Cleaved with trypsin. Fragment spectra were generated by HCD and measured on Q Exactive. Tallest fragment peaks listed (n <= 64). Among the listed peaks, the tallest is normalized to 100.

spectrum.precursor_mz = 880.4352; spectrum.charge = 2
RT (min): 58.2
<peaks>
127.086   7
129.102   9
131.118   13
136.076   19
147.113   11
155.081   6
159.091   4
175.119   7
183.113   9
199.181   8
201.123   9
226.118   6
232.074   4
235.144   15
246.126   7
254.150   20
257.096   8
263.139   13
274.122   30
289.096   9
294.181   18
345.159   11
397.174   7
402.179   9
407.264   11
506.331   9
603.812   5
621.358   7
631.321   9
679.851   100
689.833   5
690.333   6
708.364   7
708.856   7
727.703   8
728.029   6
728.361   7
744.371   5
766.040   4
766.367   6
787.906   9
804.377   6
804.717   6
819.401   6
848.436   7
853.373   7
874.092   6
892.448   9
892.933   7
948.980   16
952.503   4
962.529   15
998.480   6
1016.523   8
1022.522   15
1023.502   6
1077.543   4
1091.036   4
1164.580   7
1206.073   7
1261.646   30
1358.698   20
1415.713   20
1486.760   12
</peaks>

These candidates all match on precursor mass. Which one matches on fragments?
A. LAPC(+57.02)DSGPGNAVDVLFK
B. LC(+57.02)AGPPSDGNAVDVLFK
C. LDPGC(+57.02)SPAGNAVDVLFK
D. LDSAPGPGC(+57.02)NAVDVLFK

It's B: LC(+57.02)AGPPSDGNAVDVLFK. Tally of matched b and y ions: 6 for A, 18 for B, 6 for C and 5 for D.

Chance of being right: 99%
Ions assigned: 147.113 is y1, 294.181 is y2, 407.264 is y3, 506.331 is y4, 621.358 is y5, 962.529 is y9, 1077.543 is y10, 1164.580 is y11, 1261.646 is y12, 631.321 is y12++, 1358.698 is y13, 679.851 is y13++, 1415.713 is y14, 708.364 is y14++, 1486.760 is y15, 274.122 is b2, 345.159 is b3, 402.179 is b4, 129.102 is y1-H2O, 246.126 is a2, 127.086 is int. GP-CO, 155.081 is int. GP, 226.118 is int. AGP, 232.074 is int. C(+57.02)A, 289.096 is int. C(+57.02)AG, 397.174 is int. PPSD